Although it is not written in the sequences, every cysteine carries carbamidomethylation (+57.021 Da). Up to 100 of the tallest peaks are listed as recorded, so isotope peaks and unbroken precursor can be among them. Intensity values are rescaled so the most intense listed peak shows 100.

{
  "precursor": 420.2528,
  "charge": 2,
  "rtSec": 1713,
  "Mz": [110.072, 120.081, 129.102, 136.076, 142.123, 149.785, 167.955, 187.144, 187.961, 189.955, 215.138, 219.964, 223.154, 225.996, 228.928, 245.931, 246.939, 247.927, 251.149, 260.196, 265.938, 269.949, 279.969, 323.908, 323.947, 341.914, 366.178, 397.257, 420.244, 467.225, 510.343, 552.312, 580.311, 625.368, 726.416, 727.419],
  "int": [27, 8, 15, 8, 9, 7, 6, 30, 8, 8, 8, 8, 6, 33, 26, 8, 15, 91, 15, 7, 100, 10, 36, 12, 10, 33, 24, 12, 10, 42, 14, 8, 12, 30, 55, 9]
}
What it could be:
- ITDIHIK: firm
Modifications: none | Formula: C38H66N10O11 | Monoisotopic mass: 838.4913 Da | Precursor error: -0.2 ppm | Protein: Intermembrane lipid transfer protein VPS13C (VPS13C, Q709C8) | Residues the ladder does not order: I6-K7
Marked peaks: 260.20 y2, 397.26 y3, 510.34 y4, 625.37 y5, 726.42 y6, 215.14 b2, 580.31 b5, 129.10 y1-18, 187.14 a2, 552.31 a5, 366.18 int(DIH), 467.23 int(TDIH), 110.07 H immonium, 727.42 y6 iso1

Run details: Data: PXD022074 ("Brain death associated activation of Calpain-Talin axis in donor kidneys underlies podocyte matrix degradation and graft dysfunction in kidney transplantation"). The analysed material came from Homo sapiens. The protease here was trypsin. Tandem mass spectra were obtained on Q Exactive HF.